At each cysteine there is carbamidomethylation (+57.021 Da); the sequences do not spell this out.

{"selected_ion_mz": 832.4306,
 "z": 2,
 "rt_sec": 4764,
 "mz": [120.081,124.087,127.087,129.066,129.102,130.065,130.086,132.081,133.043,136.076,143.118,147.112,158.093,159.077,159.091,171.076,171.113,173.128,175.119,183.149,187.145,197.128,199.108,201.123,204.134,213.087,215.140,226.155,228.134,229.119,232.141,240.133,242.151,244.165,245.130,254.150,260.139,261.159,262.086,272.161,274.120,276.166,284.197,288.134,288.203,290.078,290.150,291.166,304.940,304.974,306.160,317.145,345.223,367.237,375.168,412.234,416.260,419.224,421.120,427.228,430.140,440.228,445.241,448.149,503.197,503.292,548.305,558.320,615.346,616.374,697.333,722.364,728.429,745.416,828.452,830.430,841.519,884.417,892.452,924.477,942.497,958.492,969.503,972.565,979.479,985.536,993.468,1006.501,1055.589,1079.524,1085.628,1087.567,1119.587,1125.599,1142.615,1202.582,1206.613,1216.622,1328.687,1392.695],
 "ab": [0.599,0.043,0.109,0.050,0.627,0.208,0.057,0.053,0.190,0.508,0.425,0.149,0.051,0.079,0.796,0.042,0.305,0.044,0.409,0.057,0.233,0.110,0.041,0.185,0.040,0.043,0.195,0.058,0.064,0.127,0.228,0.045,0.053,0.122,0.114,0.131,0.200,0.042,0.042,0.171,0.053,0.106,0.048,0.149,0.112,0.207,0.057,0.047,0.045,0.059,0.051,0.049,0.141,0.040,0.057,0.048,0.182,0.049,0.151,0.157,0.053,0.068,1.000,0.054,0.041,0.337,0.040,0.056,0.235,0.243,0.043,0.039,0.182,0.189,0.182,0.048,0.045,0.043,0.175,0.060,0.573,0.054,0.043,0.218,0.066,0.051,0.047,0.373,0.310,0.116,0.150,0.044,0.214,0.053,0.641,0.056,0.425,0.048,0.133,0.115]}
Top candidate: GLTWSLNM[Oxidation]ELSALGR
Conf.: 0.50
Other possibilities: GLTWSINM[Oxidation]ELSALGR - 0.50
These differ only by I and L, which have the same mass.
Neutral mass: 1662.847 Da
Fragment matches for the leading candidate:
mz,ion
175.119,y1
232.141,y2
345.223,y3
416.260,y4
503.292,y5
616.374,y6
745.416,y7
892.452,y8
1006.501,y9
1119.587,y10
1206.613,y11
1392.695,y12
171.113,b2
272.161,b3
158.093,y1-NH3
828.452,y8-CH4SO
942.497,y9-CH4SO
1055.589,y10-CH4SO
1142.615,y11-CH4SO
1328.687,y12-CH4SO
254.150,b3-H2O
440.228,b4-H2O
143.118,a2
244.165,a3
242.151,int ALG
375.168,int TWS
159.091,imm(W)

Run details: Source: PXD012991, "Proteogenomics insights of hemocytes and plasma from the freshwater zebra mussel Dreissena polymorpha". Sample species: Dreissena polymorpha. Proteolytic enzyme: trypsin. These spectra were measured on Q Exactive.